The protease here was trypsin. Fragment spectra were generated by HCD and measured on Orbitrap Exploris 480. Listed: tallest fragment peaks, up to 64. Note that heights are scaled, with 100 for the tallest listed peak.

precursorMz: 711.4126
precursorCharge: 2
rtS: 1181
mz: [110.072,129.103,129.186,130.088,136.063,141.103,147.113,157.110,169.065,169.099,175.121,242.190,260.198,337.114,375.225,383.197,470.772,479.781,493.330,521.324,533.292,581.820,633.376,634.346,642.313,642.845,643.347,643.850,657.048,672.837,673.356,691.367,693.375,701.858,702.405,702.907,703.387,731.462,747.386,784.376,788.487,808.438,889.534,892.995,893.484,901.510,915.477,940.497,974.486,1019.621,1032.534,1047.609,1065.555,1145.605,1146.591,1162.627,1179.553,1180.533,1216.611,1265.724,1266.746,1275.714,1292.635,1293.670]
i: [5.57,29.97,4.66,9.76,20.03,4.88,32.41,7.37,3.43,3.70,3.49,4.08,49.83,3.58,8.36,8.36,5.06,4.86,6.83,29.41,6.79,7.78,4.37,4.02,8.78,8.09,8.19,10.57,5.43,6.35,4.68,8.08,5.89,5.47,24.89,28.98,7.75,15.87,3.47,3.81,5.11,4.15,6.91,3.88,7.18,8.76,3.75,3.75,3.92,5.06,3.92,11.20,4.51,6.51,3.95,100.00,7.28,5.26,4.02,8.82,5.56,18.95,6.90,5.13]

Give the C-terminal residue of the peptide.
Lysine (K)

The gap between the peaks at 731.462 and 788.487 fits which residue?
With a residue mass of 57.021, glycine (G) matches the gap of 57.025.

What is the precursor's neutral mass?
(m/z − 1.00728) × 2 = 1420.811 Da.

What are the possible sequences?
{"RPPAVPIGTSADLK": "99%"}

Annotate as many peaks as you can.
129.103 y1-H2O+, 130.088 y1-NH3+, 141.103 internal PA-CO, 147.113 y1+, 169.099 internal PA, 242.190 y2-H2O+, 260.198 y2+, 375.225 y3+, 479.781 b10-H2O++, 493.330 a5+, 521.324 b5+, 533.292 y5+, 581.820 b12++, 633.376 y13++, 634.346 y6+, 673.356 y7-H2O+, 691.367 y7+, 702.405 parent-H2O++, 702.907 parent-NH3++, 731.462 b7+, 788.487 b8+, 889.534 b9+, 901.510 y9+, 1047.609 b11+, 1145.605 b12-NH3+, 1162.627 b12+, 1265.724 y13+, 1275.714 b13+

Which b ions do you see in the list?
b5, b7, b8, b9, b11, b12 and b13.

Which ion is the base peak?
m/z 1162.627, ion b12+, the first 12 residues (RPPAVPIGTSAD), charge 1+.